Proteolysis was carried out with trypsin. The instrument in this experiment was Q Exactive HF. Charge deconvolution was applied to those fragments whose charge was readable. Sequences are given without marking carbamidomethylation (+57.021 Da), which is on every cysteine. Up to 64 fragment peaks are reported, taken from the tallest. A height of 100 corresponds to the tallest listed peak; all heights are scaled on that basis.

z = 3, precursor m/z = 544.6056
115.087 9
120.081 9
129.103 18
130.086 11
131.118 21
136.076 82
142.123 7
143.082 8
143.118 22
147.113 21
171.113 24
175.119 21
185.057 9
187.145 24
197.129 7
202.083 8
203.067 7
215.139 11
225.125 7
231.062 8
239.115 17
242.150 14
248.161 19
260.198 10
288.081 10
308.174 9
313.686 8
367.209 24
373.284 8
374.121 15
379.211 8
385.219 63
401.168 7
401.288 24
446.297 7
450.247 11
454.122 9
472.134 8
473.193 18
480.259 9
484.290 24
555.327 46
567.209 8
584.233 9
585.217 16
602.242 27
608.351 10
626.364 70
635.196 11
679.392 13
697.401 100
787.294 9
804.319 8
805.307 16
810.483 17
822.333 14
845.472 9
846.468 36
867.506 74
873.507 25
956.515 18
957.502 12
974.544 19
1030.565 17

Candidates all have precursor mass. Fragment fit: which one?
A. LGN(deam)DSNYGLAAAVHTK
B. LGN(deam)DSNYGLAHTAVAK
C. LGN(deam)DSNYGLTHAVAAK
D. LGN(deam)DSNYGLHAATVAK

A, namely LGN(deam)DSNYGLAAAVHTK. The b and y ions that match come to 15 for A, 11 for B, 9 for C and 9 for D.

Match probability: 85%
Not ruled out: LGNDSN(deam)YGLAAAVHTK - 10%
Matched peaks (first sequence):
  147.113 y(1)
  248.161 y(2)
  385.219 y(3)
  484.290 y(4)
  555.327 y(5)
  626.364 y(6)
  313.686 y(6)++
  697.401 y(7)
  810.483 y(8)
  867.506 y(9)
  1030.565 y(10)
  171.113 b(2)
  401.168 b(4)
  602.242 b(6)
  822.333 b(8)
  129.103 y(1)-H2O
  130.086 y(1)-NH3
  367.209 y(3)-H2O
  608.351 y(6)-H2O
  679.392 y(7)-H2O
  584.233 b(6)-H2O
  585.217 b(6)-NH3
  804.319 b(8)-H2O
  805.307 b(8)-NH3
  143.118 a(2)
  115.087 AA-CO internal
  143.082 AA internal
  185.057 DS-H2O internal
  202.083 SN internal
  203.067 DS internal
  231.062 N(deam)D internal
  239.115 HT internal
  242.150 GLA internal
  288.081 GN(deam)D internal
  308.174 AVH internal
  379.211 AAVH internal
  136.076 Y immonium